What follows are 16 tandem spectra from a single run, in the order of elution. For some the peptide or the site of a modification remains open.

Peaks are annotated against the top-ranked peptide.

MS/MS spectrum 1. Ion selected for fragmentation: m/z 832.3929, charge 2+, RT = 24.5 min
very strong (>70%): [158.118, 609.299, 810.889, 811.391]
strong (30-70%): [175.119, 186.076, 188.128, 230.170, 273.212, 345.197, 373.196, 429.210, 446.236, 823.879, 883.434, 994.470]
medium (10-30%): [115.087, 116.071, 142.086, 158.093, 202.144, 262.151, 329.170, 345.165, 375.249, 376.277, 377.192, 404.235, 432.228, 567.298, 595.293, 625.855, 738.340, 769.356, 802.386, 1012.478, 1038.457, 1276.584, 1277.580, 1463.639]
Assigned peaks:
175.119 y1
262.151 y2
446.236 y4
609.299 y5
738.340 y6
345.197 b1
432.228 b2
595.293 b3
769.356 b5
158.093 y1-NH3
429.210 y4-NH3
404.235 a2
567.298 a3
230.170 whole tag
Putative IDs:
1. (tmt)-DSYSSREYPSSR at M+1 (90%)
Mods: a TMT 6/10/11-plex tag on the N-terminus; Formula: C67[13C]4H108N19[15N]O26; Matched intensity: 35%; Cleavages seen: 9 of 11; Source protein: RNA-binding motif protein, X chromosome (Rbmx, Q9WV02); Protein positions: 218-229

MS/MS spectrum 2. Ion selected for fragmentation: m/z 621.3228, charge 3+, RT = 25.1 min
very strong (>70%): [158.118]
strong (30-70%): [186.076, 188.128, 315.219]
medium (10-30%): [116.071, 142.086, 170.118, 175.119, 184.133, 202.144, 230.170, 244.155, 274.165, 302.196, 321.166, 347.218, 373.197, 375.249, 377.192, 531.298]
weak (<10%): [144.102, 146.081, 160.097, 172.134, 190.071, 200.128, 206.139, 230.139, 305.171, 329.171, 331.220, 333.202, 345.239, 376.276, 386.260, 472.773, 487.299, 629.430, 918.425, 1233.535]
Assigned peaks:
175.119 y1
629.430 y3
315.219 y3++
472.773 y6++
331.220 b1
531.298 b3
918.425 b6
1233.535 b9
230.170 whole tag
Putative IDs:
1. (tmt)-TAEE(me)EDEADPK(tmt)R (15%)
2. (tmt)-TAEEE(me)DEADPK(tmt)R (15%)
3. (tmt)-TAEEED(me)EADPK(tmt)R (5%)
Localization is not certain.

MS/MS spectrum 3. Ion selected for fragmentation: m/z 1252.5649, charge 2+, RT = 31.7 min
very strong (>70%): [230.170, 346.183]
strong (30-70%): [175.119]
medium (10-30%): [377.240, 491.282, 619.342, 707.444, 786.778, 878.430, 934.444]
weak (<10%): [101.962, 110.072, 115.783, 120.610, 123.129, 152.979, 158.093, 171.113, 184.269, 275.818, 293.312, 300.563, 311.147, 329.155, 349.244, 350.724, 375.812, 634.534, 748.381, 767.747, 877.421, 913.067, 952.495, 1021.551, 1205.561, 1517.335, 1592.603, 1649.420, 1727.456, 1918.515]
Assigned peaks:
175.119 y1
346.183 y3
377.240 b1
491.282 b2
619.342 b3
748.381 b4
877.421 b5
934.444 b6
1205.561 b9
158.093 y1-NH3
329.155 y3-NH3
349.244 a1
110.072 imm H
230.170 whole tag
878.430 b5 13C
Putative IDs:
1. (tmt)-FNQEEGVGDTHNSYAYDGNR at M+2 (90%)
Mods: a TMT 6/10/11-plex tag on the N-terminus; Formula: C103[13C]4H153N30[15N]O39; Matched intensity: 67%; Cleavages seen: 9 of 19; Source protein: E3 ubiquitin-protein ligase RNF123 (Rnf123, Q5XPI3); Protein positions: 158-177

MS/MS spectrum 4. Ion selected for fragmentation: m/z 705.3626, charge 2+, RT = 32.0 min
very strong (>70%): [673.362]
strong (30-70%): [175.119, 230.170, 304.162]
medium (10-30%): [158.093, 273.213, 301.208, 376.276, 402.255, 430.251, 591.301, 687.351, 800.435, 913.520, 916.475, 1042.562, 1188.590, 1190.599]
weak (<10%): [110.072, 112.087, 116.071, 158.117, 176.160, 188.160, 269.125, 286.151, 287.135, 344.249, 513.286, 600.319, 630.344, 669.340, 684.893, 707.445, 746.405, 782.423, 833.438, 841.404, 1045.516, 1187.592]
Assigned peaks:
175.119 y1
304.162 y2
746.405 y6
833.438 y7
301.208 b1
430.251 b2
158.093 y1-NH3
286.151 y2-H2O
287.135 y2-NH3
916.475 y8-CH4SO
1045.516 y9-CH4SO
513.286 b3-CH4SO
600.319 b4-CH4SO
687.351 b5-CH4SO
800.435 b6-CH4SO
913.520 b7-CH4SO
1042.562 b8-CH4SO
273.213 a1
402.255 a2
673.362 prec-CH4SO++
112.087 imm R-NH3
230.170 whole tag
Putative IDs:
1. (tmt)-AEM(ox)SSILEER (99%)
Mods: a TMT 6/10/11-plex tag on the N-terminus and oxidation on M3; Formula: C55[13C]4H101N14[15N]O22S; Matched intensity: 76%; Cleavages seen: 6 of 9; Source protein: ATP synthase F(1) complex subunit alpha, mitochondrial (Atp5f1a, Q03265); Protein positions: 49-58

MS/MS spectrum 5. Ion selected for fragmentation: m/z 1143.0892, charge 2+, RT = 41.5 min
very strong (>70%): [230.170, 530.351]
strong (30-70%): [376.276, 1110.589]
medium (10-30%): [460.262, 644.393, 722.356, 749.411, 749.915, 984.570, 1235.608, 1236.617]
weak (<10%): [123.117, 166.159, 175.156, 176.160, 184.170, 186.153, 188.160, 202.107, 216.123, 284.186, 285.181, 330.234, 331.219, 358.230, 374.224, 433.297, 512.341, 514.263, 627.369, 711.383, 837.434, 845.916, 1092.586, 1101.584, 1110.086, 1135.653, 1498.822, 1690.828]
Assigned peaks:
376.276 y1
433.297 y2
530.351 y3
644.393 y4
331.219 b1
460.262 b2
722.356 b4
1235.608 b8
512.341 y3-H2O
627.369 y4-NH3
984.570 y8-CH4SO
1110.086 prec-CH4SO++
514.263 int DREI
230.170 whole tag
1110.589 prec-CH4SO++ 13C
1236.617 b8 13C
Putative IDs:
1. (tmt)-TEFDREIDM(ox)GSLNPGK(tmt) at M+2 (99%)
Mods: a TMT 6/10/11-plex tag on the N-terminus, oxidation on M9 and a TMT 6/10/11-plex tag on K16; Formula: C92[13C]8H161N23[15N]2O33S; Matched intensity: 73%; Cleavages seen: 8 of 15; Source protein: Hexokinase-2 (Hk2, O08528); Protein positions: 275-290

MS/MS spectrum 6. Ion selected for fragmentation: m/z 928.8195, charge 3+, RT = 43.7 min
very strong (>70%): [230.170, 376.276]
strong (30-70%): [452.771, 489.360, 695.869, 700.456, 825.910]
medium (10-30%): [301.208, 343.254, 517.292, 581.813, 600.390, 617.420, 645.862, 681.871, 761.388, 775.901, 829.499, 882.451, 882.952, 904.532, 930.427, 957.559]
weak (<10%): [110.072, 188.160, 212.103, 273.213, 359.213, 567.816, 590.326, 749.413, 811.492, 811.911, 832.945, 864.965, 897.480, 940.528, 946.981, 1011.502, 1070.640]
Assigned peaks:
376.276 y1
489.360 y2
617.420 y3
301.208 b1
904.532 b4
452.771 b4++
517.292 b5++
581.813 b6++
695.869 b7++
761.388 b8++
825.910 b9++
882.451 b10++
600.390 y3-NH3
700.456 y4-CH4SO
829.499 y5-CH4SO
957.559 y6-CH4SO
1070.640 y7-CH4SO
273.213 a1
230.170 whole tag
882.952 b10++ 13C
Putative IDs:
1. (tmt)-AMK(tmt)DEEK(succ)MELQEM(ox)QLK(tmt) (85%)
Mods: a TMT 6/10/11-plex tag on the N-terminus, a TMT 6/10/11-plex tag on K3, succinylation on K7, oxidation on M13 and a TMT 6/10/11-plex tag on K16; Formula: C110[13C]12H205N24[15N]3O39S3; Matched intensity: 77%; Cleavages seen: 11 of 15; Source protein: Tropomyosin beta chain (Tpm2, P58774); Protein positions: 134-149

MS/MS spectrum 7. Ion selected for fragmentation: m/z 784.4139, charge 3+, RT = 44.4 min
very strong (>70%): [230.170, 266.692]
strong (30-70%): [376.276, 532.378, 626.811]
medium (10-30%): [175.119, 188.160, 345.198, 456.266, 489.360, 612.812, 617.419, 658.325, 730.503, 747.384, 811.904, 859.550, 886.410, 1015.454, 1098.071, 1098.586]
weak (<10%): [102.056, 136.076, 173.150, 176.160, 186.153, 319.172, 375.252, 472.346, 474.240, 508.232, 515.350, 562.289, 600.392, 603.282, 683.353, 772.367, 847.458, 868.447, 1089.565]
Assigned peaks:
175.119 y1
532.378 y2
266.692 y2++
859.550 y5
847.458 y13++
456.266 b2
658.325 b4
772.367 b6
886.410 b7
1015.454 b8
515.350 y2-NH3
102.056 imm E
136.076 imm Y
230.170 whole tag
Putative IDs:
1. (tmt)-PESDGGNEISNYLVDK(tmt)R (99%)
Mods: a TMT 6/10/11-plex tag on the N-terminus and a TMT 6/10/11-plex tag on K16; Formula: C95[13C]8H165N25[15N]2O35; Matched intensity: 54%; Cleavages seen: 8 of 16; Source protein: Titin (Ttn, A2ASS6); Protein positions: 31052-31068

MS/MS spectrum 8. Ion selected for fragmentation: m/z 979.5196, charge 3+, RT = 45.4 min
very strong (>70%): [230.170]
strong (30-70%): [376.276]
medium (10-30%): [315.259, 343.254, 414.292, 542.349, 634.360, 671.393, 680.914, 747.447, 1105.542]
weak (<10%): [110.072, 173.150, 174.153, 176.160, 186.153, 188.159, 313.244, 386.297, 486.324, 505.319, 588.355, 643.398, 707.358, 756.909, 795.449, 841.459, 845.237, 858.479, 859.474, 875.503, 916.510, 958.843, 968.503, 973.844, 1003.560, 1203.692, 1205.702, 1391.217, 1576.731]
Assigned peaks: none made
Putative IDs: unidentified

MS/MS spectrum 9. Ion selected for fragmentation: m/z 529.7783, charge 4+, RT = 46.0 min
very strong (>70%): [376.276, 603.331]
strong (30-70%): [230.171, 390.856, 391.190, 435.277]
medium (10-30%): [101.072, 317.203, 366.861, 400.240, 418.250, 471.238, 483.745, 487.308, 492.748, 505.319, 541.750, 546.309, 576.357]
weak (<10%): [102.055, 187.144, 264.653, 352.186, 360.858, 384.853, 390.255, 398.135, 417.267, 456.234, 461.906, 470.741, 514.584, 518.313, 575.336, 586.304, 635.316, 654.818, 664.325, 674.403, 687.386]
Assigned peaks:
376.276 y1
505.319 y2
576.357 y3
492.748 y6++
317.203 b1
418.250 b2
546.309 b3
603.331 b4
487.308 y2-H2O
483.745 y6-H2O++
541.750 y7-NH3++
400.240 b2-H2O
586.304 b4-NH3
390.255 a2
518.313 a3
575.336 a4
101.072 imm Q
102.055 imm E
230.171 whole tag
Putative IDs:
1. (tmt)-STQGVTLTDLQEAEK(tmt), carrying a calcium ion in place of two protons (+37.947 Da) at an undetermined site (90%)

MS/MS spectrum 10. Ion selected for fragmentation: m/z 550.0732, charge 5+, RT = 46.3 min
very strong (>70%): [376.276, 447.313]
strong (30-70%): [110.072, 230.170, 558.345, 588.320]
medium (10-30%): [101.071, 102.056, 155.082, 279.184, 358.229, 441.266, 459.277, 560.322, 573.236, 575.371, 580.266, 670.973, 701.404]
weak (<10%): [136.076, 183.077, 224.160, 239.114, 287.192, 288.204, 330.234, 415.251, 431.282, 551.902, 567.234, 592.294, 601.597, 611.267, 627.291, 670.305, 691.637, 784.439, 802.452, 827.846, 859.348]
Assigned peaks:
376.276 y1
447.313 y2
224.160 y2++
575.371 y3
287.192 b1
358.229 b2
459.277 b3
588.320 b4
701.404 b5
802.452 b6
592.294 b9++
859.348 b13++
558.345 y3-NH3
441.266 b3-H2O
784.439 b6-H2O
330.234 a2
431.282 a3
560.322 a4
239.114 int TH
101.071 imm Q
102.056 imm E
110.072 imm H
136.076 imm Y
230.170 whole tag
Putative IDs:
1. (tmt)-GATELTHEDYM(ox)EGILEVQAK(tmt) with a calcium ion in place of two protons (+37.947 Da); the site is not settled (90%)
Source protein: 26S proteasome regulatory subunit 6A (Psmc3, O88685); Protein positions: 414-433

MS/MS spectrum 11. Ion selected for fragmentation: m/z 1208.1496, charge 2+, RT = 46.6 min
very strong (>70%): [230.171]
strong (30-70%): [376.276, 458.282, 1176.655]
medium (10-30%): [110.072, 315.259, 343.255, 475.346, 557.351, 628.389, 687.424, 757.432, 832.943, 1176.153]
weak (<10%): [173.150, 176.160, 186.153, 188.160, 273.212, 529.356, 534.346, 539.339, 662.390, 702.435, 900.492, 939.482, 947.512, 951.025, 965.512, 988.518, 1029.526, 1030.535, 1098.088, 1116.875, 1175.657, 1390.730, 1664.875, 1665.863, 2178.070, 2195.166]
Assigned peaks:
376.276 y1
475.346 y2
343.255 b1
458.282 b2
557.351 b3
628.389 b4
757.432 b5
900.492 b6
1029.526 b7
1664.875 b10
832.943 b10++
687.424 y4-CH4SO
965.512 y6-CH4SO
539.339 b3-H2O
315.259 a1
529.356 a3
1176.153 prec-CH4SO++
230.171 whole tag
1030.535 b7 13C
1176.655 prec-CH4SO++ 13C
Putative IDs:
1. (tmt)-IDVAEE(me)EK(tmt)YDM(ox)EVK(tmt) (85%)
Mods: a TMT 6/10/11-plex tag on the N-terminus, methylation on E6, a TMT 6/10/11-plex tag on K8, oxidation on M11 and a TMT 6/10/11-plex tag on K14; Formula: C98[13C]12H178N19[15N]3O35S; Matched intensity: 81%; Cleavages seen: 10 of 13; Source protein: Troponin I, fast skeletal muscle (Tnni2, P13412); Protein positions: 72-85

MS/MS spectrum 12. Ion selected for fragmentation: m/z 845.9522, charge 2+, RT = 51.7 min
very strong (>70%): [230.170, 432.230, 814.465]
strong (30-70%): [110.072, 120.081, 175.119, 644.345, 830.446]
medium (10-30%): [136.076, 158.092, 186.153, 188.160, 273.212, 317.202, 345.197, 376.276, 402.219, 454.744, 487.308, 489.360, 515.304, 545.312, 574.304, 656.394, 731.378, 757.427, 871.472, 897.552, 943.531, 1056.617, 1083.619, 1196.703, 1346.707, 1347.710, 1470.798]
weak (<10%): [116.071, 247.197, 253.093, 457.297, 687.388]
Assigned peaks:
175.119 y1
1346.707 y11
345.197 b1
402.219 b2
515.304 b3
644.345 b4
757.427 b5
871.472 b6
158.092 y1-NH3
317.202 a1
487.308 a3
120.081 imm F
230.170 whole tag
1347.710 y11 13C
Putative IDs:
1. (tmt)-DGIEINFQVQE(me)R (85%)
Mods: a TMT 6/10/11-plex tag on the N-terminus and methylation on E11; Formula: C71[13C]4H120N19[15N]O24; Matched intensity: 41%; Cleavages seen: 7 of 11; Source protein: Titin (Ttn, A2ASS6); Protein positions: 3188-3199

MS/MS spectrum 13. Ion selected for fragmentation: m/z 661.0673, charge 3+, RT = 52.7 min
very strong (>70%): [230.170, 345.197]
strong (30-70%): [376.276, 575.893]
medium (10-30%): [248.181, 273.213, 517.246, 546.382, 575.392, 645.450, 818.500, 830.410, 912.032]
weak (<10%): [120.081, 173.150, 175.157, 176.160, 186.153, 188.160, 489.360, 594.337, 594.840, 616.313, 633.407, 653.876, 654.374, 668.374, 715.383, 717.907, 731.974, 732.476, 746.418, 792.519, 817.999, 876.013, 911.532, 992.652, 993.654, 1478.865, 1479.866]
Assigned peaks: none made
Putative IDs: unidentified

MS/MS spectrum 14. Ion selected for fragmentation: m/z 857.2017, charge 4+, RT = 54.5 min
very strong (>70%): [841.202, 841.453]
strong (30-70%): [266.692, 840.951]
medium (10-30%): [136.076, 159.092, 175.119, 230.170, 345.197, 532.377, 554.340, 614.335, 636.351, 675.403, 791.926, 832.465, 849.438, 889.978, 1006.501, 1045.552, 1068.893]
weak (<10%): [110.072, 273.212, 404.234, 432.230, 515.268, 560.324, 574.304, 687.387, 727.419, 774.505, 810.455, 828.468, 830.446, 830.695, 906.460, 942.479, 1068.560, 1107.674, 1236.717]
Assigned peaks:
175.119 y1
532.377 y2
266.692 y2++
774.505 y4
1107.674 y7
554.340 y7++
1236.717 y8
675.403 y9++
832.465 y13++
889.978 y14++
1045.552 y17++
345.197 b1
432.230 b2
515.268 b3-CH4SO
614.335 b4-CH4SO
727.419 b5-CH4SO
828.468 b6-CH4SO
404.234 a2
840.951 prec-CH4SO++++
136.076 imm Y
159.092 imm W
230.170 whole tag
841.202 prec-CH4SO++++ 13C
841.453 prec-CH4SO++++ 13C2
Putative IDs:
1. (tmt)-DSM(ox)VLTWTRPVDDGGAEIEGYILEK(tmt)R at M+1 (75%)
2. (tmt)-DSMVLTW(ox)TRPVDDGGAEIEGYILEK(tmt)R at M+1 (10%)
Localization is not certain.
Source protein: Titin (Ttn, A2ASS6); Protein positions: 26705-26730

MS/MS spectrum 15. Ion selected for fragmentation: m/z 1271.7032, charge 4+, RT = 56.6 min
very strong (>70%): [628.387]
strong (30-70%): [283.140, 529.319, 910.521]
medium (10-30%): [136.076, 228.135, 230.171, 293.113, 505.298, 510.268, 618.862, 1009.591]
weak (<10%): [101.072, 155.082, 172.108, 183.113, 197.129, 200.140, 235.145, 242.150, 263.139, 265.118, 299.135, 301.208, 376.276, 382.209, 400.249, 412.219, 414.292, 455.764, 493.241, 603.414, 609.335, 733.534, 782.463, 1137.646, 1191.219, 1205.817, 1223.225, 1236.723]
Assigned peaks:
376.276 y1
733.534 y2
1205.817 y4
603.414 y4++
1223.225 y16++
301.208 b1
414.292 b2
529.319 b3
628.387 b4
782.463 b6
910.521 b7
1009.591 b8
1137.646 b9
1236.723 b10
1191.219 y16-CH4SO++
155.082 int PG
197.129 int VP
200.140 int QV-CO
228.135 int QV
235.145 int VY-CO
242.150 int LQ
263.139 int VY
265.118 int YE-CO
283.140 int PGQ
293.113 int YE
299.135 int PSN
382.209 int VPGQ
412.219 int PSNL
510.268 int PGQVQ
609.335 int PGQVQV
101.072 imm Q
136.076 imm Y
230.171 whole tag
Putative IDs:
1. (tmt)-AIDVPGQVQVYELQPSNLEAEQPLQEIM(ox)GAVVADK(tmt)DK(tmt)K(tmt) at M+1 (70%)
2. (tmt)-AIDVPGQVQVYELQPSNLEAEQP(ox)LQEIMGAVVADK(tmt)DK(tmt)K(tmt) at M+1 (10%)
Localization is not certain.

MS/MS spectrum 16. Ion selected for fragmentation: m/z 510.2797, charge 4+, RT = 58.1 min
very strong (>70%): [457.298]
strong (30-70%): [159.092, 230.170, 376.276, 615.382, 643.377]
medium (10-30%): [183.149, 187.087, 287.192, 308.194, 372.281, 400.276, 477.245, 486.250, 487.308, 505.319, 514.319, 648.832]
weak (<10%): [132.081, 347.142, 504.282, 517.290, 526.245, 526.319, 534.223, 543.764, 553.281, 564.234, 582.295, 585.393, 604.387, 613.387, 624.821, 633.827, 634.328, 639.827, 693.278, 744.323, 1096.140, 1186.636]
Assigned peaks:
376.276 y1
505.319 y2
604.387 y3
486.250 y6++
543.764 y7++
648.832 y9++
287.192 b1
400.276 b2
457.298 b3
643.377 b4
487.308 y2-H2O
477.245 y6-H2O++
639.827 y9-H2O++
372.281 a2
615.382 a4
693.278 int PIDSLE(ca)
159.092 imm W
230.170 whole tag
Putative IDs:
1. (tmt)-GIGWVPIDSLEVEK(tmt) + a calcium ion in place of two protons (+37.947 Da) (site open) (90%)
Source protein: Nebulin (Neb, A0A571BF58); Protein positions: 1685-1698

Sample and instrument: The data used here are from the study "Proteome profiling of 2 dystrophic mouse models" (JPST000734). The origin of the sample is Mus musculus. Conditions of this sample: strain: C57BL/6 background; material: tibialis anterior muscle; health: mixed: healthy and Duchenne muscular dystrophy models; time: 16 weeks of age; multiplexed genotypes: wild type, mdx, mdx52 (3 mice each); fraction: IEF fraction 32. Proteins were digested with trypsin. The instrument was Q Exactive, and the fragmentation method was HCD.